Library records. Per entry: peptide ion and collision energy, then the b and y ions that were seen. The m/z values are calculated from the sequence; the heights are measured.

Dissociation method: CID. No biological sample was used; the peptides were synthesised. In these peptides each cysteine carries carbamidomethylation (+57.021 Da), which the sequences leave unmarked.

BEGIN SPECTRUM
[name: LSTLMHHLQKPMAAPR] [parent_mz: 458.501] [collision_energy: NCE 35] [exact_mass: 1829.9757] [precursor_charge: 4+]
# MZ  RA  assignment
172.11  1  y3^2
175.12  11  y1
201.12  64  b2
257.48  3  y7^3
272.17  7  y2
273.15  3  y5^2
274.14  2  b7^3
300.17  3  y8^3
302.17  9  b3
321.67  45  y6^2
342.18  3  b6^2
343.21  10  y3
354.52  8  b9^3
383.55  44  y10^3
385.72  13  y7^2
397.22  12  b10^3
410.71  9  b7^2
414.25  29  y4
415.26  23  b4
429.24  48  y11^3
429.57  48  b11^3
449.75  999  y8^2
467.25  6  b8^2
472.92  106  y12^3
473.25  106  b12^3
506.29  26  y9^2
510.61  112  y13^3
531.28  49  b9^2
544.29  865  y14^3
545.29  521  y5
552.96  4  b15^3
574.82  59  y10^2
595.33  22  b10^2
642.34  40  y6
643.35  38  y11^2
683.35  4  b6
708.87  17  y12^2
709.38  17  b12^2
765.41  1  y13^2
770.43  6  y7
780.41  1  b14^2
820.41  5  b7
898.49  1  y8
933.50  1  b8
1011.58  1  y9
1061.56  1  b9
END SPECTRUM

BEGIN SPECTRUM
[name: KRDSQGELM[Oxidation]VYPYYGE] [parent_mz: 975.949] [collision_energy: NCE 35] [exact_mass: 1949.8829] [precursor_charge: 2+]
# MZ  RA  assignment
285.20  8  b2
368.15  85  y3
400.23  37  b3
457.74  3  b8^2
487.26  9  b4
531.21  31  y4
531.26  31  b9^2
580.79  17  b10^2
615.32  46  b5
628.26  693  y5
662.32  60  b11^2
672.34  22  b6
710.85  53  b12^2
791.32  437  y6
792.38  337  b13^2
801.38  131  b7
873.91  516  b14^2
890.39  29  y7
902.42  294  b15^2
911.90  68  y15^2
914.47  133  b8
1037.43  45  y8
1061.50  102  b9
1150.51  27  y9
1160.57  366  b10
1279.56  9  y10
1323.64  999  b11
1336.58  15  y11
1420.69  18  b12
1464.64  5  y12
1551.67  29  y13
1583.75  27  b13
1666.69  4  y14
1746.82  1  b14
1803.84  1  b15
1822.80  9  y15
END SPECTRUM

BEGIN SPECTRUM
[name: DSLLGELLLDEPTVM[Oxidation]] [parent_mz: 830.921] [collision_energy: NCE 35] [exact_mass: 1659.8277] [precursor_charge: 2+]
# MZ  RA  assignment
265.12  33  y2
316.15  46  b3
366.17  17  y3
429.23  87  b4
463.22  564  y4
486.26  32  b5
592.26  314  y5
615.30  190  b6
707.29  779  y6
728.38  328  b7
820.38  413  y7
841.47  365  b8
933.46  349  y8
954.55  999  b9
1046.54  359  y9
1069.58  431  b10
1175.59  23  y10
1198.62  402  b11
1232.61  171  y11
1295.67  6  b12
1345.69  33  y12
1396.72  35  b13
1495.79  429  b14
END SPECTRUM

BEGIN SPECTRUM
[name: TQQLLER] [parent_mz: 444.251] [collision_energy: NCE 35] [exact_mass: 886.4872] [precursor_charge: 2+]
# MZ  RA  assignment
175.12  43  y1
230.11  345  b2
265.67  1  y4^2
304.16  104  y2
329.70  13  y5^2
358.17  85  b3
393.73  40  y6^2
417.25  257  y3
471.26  72  b4
530.33  237  y4
584.34  41  b5
658.39  999  y5
713.38  31  b6
786.45  4  y6
END SPECTRUM